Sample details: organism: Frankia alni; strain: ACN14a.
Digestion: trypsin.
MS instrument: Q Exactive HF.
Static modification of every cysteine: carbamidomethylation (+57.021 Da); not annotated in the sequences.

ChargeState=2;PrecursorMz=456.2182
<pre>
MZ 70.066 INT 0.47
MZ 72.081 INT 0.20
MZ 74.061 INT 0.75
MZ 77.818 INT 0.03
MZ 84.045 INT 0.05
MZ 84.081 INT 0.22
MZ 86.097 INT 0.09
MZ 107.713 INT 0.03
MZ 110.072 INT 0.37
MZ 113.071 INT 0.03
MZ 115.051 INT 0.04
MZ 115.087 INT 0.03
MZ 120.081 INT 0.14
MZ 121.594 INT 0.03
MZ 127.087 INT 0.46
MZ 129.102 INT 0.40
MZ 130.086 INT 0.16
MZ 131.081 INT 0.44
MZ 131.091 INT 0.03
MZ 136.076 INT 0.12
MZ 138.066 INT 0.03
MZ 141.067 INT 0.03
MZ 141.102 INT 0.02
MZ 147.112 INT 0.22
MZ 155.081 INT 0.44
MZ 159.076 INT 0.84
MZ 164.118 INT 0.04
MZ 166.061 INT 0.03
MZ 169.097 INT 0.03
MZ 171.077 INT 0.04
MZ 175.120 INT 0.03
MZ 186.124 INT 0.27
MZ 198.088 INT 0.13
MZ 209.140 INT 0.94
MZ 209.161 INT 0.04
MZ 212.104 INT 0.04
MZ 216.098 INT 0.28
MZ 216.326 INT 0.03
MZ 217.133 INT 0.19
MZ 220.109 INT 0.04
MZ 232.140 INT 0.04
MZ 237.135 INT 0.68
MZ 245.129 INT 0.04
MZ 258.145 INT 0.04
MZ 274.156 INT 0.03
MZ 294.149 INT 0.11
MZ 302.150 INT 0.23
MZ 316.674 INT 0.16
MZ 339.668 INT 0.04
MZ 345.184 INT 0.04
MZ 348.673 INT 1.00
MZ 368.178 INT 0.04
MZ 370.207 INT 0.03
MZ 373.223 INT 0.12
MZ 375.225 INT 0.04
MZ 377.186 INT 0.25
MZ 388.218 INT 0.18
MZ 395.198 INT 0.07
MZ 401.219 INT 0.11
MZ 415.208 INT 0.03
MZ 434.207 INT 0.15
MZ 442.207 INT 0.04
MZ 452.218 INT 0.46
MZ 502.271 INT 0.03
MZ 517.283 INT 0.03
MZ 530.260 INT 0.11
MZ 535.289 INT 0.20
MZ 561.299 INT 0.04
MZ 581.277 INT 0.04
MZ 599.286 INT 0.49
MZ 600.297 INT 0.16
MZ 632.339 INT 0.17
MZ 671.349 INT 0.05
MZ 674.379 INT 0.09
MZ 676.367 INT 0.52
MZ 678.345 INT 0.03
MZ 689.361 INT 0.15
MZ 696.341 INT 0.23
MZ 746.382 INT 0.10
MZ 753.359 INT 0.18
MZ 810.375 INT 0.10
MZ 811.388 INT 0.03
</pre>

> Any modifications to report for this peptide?
Yes. Modification list: oxidation on M8.

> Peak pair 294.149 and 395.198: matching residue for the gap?
Spacing 101.049 -> threonine (T), residue mass 101.048.

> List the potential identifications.
TGGPFGTM(ox)K
ID confidence: 0.99

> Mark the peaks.
70.066 = Imm-P | 74.061 = a1 | 84.081 = Imm-K-NH3 | 115.051 = int(GG) | 120.081 = Imm-F | 127.087 = int(GP-CO) | 129.102 = y1-H2O | 130.086 = y1-NH3 | 131.081 = a2 | 131.091 = y1-NH3 13C | 141.067 = b2-H2O | 147.112 = y1 | 155.081 = int(GP) | 159.076 = b2 | 198.088 = b3-H2O | 212.104 = int(GGP) | 216.098 = b3 | 217.133 = int(PF-CO) | 245.129 = int(PF) | 294.149 = y2 | 302.150 = int(GPF) | 316.674 = y6-CH4SO^2 | 339.668 = y6-H2O^2 | 345.184 = y7-CH4SO^2 | 348.673 = y6^2 | 368.178 = y7-H2O^2 | 377.186 = y7^2 | 388.218 = y4-CH4SO | 395.198 = y3 | 434.207 = y4-H2O | 442.207 = b5-H2O | 452.218 = y4 | 535.289 = y5-CH4SO | 581.277 = y5-H2O | 599.286 = y5 | 632.339 = y6-CH4SO | 689.361 = y7-CH4SO | 696.341 = y6 | 746.382 = y8-CH4SO | 753.359 = y7 | 810.375 = y8

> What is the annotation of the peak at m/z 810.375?
The peak at m/z 810.375 comes from y8, that is, the last 8 residues (GGPFGTMK), charge 1+.